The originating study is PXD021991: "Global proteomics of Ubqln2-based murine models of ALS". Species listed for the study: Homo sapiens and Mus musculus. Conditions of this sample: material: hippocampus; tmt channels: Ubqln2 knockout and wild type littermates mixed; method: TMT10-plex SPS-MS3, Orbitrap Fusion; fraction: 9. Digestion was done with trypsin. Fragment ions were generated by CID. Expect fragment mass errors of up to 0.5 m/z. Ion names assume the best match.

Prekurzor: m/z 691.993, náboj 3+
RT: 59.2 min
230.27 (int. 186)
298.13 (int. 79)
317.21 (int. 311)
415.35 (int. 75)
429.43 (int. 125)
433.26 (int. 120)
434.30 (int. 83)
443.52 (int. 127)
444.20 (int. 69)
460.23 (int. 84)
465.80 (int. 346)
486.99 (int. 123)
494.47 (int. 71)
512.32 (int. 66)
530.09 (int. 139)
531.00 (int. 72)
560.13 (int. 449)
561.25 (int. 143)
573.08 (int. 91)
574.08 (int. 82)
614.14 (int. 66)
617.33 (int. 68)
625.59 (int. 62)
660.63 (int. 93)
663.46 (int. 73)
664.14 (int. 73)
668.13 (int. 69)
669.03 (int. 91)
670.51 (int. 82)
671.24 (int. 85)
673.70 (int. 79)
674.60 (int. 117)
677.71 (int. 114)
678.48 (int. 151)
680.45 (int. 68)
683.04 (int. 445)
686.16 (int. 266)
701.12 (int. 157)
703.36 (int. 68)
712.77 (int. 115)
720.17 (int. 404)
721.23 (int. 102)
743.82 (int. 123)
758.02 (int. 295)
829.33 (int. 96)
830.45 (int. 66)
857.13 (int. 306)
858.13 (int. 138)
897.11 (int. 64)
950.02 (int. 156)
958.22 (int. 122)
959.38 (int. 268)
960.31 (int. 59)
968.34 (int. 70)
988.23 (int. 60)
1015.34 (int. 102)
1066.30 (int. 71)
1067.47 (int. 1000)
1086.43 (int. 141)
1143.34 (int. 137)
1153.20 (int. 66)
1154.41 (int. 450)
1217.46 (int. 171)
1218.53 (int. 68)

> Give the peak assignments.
{"560.13": "y4", "720.17": "y5", "857.13": "y6", "988.23": "y7", "494.47": "y7^2+", "530.09": "y8^2+", "460.23": "b2", "829.33": "b5", "1015.34": "b7", "1086.43": "b8", "1217.46": "b9", "677.71": "b10^2+", "758.02": "b11^2+", "614.14": "y10-H2O^2+", "686.16": "precursor-H2O^3+", "561.25": "y4 iso1", "721.23": "y5 iso1", "830.45": "b5 iso1", "858.13": "y6 iso1", "1218.53": "b9 iso1"}

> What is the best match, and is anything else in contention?
(tmt)-VMLQQGEAMHC(cam)PQC(cam)R, probability 0.99

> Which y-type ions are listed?
y4, y5, y6, y7 and y8.

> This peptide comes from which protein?
RanBP-type and C3HC4-type zinc finger-containing protein 1 (Rbck1, Q9WUB0, Mus musculus), residues 435 to 449.